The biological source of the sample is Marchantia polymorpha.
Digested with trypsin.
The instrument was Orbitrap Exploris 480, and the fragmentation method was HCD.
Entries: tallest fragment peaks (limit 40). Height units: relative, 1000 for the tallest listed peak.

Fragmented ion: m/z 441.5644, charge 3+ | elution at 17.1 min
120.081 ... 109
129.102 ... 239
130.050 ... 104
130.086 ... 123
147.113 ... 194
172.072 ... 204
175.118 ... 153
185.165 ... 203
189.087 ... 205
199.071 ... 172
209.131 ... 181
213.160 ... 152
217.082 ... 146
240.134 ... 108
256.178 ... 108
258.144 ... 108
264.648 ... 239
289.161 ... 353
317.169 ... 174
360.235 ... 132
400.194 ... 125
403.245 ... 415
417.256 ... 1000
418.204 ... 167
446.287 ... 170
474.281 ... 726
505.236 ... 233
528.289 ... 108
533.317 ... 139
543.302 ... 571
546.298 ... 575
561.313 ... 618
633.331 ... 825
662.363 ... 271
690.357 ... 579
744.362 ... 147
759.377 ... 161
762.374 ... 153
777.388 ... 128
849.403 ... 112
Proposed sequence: RVFASESEGGRK [high, 99%]
Modified residues: none
Monoisotopic mass: 1321.6739 Da
Precursor error: -1.9 ppm
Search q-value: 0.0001
Stretches of unproven order: R1-V2, G10-R11
Explained peaks: y1 +K (147.113); y3 +GR (360.235); y4 +G (417.256); y4^2 (209.131); y5 +E (546.298); y6 +S (633.331); y6^2 (317.169); y7 +E (762.374); y8 +S (849.403); b2 +RV (256.178); b3 +F (403.245); b4 +A (474.281); b5 +S (561.313); b6 +E (690.357); b7 +S (777.388); y1-H2O (129.102); y1-NH3 (130.086); y5-H2O (528.289); y5-H2O^2 (264.648); y7-H2O (744.362); b2-NH3^2 (120.081); b5-H2O (543.302); b7-H2O (759.377); a4 (446.287); a5 (533.317); a6 (662.363); internal-SE-CO (189.087); internal-SE-H2O (199.071); internal-SE (217.082); internal-EGGR (400.194)